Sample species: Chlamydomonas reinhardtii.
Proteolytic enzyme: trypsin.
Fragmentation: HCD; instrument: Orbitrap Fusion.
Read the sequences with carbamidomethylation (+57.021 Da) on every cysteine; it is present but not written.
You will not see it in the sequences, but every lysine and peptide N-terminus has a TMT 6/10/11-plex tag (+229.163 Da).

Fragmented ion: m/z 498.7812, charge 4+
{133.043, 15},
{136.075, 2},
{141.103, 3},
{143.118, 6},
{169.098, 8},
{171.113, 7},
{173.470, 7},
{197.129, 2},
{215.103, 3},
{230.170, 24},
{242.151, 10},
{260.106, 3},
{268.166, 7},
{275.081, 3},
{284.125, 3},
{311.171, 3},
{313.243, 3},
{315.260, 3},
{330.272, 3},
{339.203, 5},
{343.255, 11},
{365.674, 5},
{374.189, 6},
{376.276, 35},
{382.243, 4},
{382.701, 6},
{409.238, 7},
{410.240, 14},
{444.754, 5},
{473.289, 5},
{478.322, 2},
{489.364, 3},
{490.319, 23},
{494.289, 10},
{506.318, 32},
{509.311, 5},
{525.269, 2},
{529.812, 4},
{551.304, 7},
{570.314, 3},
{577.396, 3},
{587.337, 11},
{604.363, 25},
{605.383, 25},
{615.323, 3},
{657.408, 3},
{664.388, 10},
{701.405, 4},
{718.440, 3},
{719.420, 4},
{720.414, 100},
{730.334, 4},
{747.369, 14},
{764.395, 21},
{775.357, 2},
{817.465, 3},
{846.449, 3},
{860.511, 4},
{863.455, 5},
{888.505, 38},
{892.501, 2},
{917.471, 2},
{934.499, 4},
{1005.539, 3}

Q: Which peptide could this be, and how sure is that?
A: LYVDPAVAAVCNNK
Certainty: high

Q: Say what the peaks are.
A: b4 (720.41) | b6 (888.51) | y1 (376.28) | b2 (506.32) | b3 (605.38) | y3 (604.36) | cleaved tag (230.17) | y2 (490.32) | y4 (764.40) | imm(C(cam)) (133.04) | y4-NH3 (747.37) | int. PAVAA (410.24) | b1 (343.26) | y3-NH3 (587.34) | int. AVA (242.15) | int. PA (169.10) | int. AV (171.11) | int. PAV (268.17) | y4-NH3^2 (374.19) | int. AV-CO (143.12) | y4^2 (382.70) | y5 (863.46) | int. PAVA (339.20) | y2-NH3 (473.29) | int. PAVAAV (509.31) | y6 (934.50) | a6 (860.51) | int. CN (275.08) | y7 (1005.54) | a1 (315.26) | a3 (577.40) | int. PA-CO (141.10) | int. VC (260.11) | int. VD (215.10) | b5 (817.47) | int. DPA (284.13) | a2 (478.32) | imm(Y) (136.08) | y6-NH3 (917.47)

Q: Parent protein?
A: Pherophorin-C3 protein (CHLRE_06g278162v5, Q3HTK4), residues 317 to 330.

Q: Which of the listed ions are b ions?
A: b1, b2, b3, b4, b5 and b6.

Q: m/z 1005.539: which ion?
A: m/z: 1005.539 | Ion: y7 | Description: the last 7 residues (AAVCNNK), charge 1+

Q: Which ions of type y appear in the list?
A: y1, y2, y3, y4, y5, y6 and y7.